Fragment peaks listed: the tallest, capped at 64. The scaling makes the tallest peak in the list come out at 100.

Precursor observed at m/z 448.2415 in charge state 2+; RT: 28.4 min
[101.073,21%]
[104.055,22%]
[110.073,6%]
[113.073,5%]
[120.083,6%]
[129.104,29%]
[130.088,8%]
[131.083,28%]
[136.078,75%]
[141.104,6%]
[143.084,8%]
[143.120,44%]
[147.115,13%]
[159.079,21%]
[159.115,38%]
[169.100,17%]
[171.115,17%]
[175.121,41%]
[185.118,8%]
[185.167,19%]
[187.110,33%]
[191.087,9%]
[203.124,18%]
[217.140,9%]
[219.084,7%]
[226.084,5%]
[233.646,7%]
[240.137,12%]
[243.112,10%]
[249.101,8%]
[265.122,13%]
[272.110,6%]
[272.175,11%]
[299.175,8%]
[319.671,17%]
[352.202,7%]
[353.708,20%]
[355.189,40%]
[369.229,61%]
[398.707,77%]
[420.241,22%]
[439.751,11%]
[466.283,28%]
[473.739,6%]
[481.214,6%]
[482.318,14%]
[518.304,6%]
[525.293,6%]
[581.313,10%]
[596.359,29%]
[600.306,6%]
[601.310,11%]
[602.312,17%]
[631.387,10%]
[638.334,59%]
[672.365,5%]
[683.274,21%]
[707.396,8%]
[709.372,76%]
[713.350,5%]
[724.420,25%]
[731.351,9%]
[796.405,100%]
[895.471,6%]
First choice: VSAGDYKR (very high)
Formula: C38H62N12O13 | Theoretical neutral mass: 894.4559 Da | Error: +14.0 ppm | Matched intensity: 52% | Bond coverage: 6 of 7 | Taxon: Carnobacterium divergens | Order not shown by the fragments: Y6-K7
Fragment matches:
131.083,int. SA-CO
136.078,immonium Y
159.079,int. SA
159.115,a2
169.100,b2-H2O
175.121,y1
187.110,b2
240.137,b3-H2O
319.671,y5++
355.189,y6++
398.707,y7++
466.283,y3
581.313,y4
638.334,y5
709.372,y6
796.405,y7
895.471,precursor

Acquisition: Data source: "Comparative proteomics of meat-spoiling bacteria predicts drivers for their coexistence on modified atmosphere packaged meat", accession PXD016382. The sample: material: bacterial cells; medium: meat simulation medium; time: exponential growth phase. Protease for the digest: trypsin. Fragmentation: HCD; instrument: Q Exactive HF-X.